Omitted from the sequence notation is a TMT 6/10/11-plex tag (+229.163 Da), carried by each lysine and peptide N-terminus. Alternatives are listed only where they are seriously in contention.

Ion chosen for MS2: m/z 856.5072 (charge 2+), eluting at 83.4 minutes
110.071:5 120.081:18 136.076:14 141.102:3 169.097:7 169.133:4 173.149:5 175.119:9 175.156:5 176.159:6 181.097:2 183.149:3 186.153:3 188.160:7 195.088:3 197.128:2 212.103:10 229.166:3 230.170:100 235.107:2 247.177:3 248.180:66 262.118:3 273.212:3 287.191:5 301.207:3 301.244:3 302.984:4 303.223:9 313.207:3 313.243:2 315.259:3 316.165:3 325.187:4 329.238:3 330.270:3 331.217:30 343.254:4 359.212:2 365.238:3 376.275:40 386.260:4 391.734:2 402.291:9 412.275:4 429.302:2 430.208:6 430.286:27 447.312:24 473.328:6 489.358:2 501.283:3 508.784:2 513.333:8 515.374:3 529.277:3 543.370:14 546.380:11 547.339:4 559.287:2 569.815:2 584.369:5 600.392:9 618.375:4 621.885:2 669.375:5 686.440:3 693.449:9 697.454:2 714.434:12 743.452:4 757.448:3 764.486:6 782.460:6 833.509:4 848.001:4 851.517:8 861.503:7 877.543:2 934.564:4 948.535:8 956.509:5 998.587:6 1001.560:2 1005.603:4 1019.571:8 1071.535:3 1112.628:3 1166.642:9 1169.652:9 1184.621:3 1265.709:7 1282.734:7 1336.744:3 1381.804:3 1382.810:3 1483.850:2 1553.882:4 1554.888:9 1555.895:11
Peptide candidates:
#1 TVLGNFSAFVAK [near certain]
Chemical formula: C75[13C]8H132N16[15N]2O20 | Intensity explained: 56% | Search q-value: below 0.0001 | Source protein: Albumin (ALB, P35747) | Protein positions: 569-580 | Organism: Equus caballus | Precursor neutral mass: 1711.000 Da | Residues whose order the peaks leave open: none
What each peak is: y_1 at 376.275 | y_2 at 447.312 | y_3 at 546.380 | y_4 at 693.449 | y_5 at 764.486 | y_6 at 851.517 | y_7 at 998.587 | y_8 at 1112.628 | y_9 at 1169.652 | y_10 at 1282.734 | y_11 at 1381.804 | b_1 at 331.217 | b_2 at 430.286 | b_3 at 543.370 | b_4 at 600.392 | b_5 at 714.434 | b_6 at 861.503 | b_7 at 948.535 | b_8 at 1019.571 | b_9 at 1166.642 | b_10 at 1265.709 | b_11 at 1336.744 | y_2-H2O at 429.302 | y_6-H2O at 833.509 | b_2-H2O at 412.275 | b_8-H2O at 1001.560 | a_1 at 303.223 | a_2 at 402.291 | a_3 at 515.374 | a_5 at 686.440 | prec-NH3^2+ at 848.001 | internal FS at 235.107 | internal NF at 262.118 | immonium F at 120.081 | tag ion at 230.170 | y_11 iso1 at 1382.810

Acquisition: Organism: Equus caballus. Sample conditions: strain: Warmblood; material: gluteus medius muscle; mixed groups: myofibrillar myopathy and control horses in one TMT10 set; extract: RIPA buffer protein extract, tryptic peptides. Digestion was done with trypsin. The peptides were measured on Q Exactive HF.